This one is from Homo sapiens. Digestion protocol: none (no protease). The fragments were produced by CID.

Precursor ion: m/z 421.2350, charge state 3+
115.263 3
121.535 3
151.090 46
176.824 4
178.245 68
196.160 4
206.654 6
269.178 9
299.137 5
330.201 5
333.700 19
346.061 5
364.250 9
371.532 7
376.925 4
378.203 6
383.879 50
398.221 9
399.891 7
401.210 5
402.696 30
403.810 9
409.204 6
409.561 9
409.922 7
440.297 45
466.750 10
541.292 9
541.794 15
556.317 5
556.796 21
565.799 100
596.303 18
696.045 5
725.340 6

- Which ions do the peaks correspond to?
  - 330.201: y_3
- 596.303: y_5
- 725.340: y_6
- 440.297: b_4
- 269.178: b_5 2+
- 333.700: b_6 2+
- 398.221: b_7 2+
- 466.750: b_8 2+
- 565.799: b_10 2+
- 402.696: y_7-H2O 2+
- 556.796: b_10-H2O 2+

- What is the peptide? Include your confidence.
  LRVAPEEHPTL
Estimated probability: 99%

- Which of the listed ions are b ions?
  b4, b5, b6, b7, b8 and b10.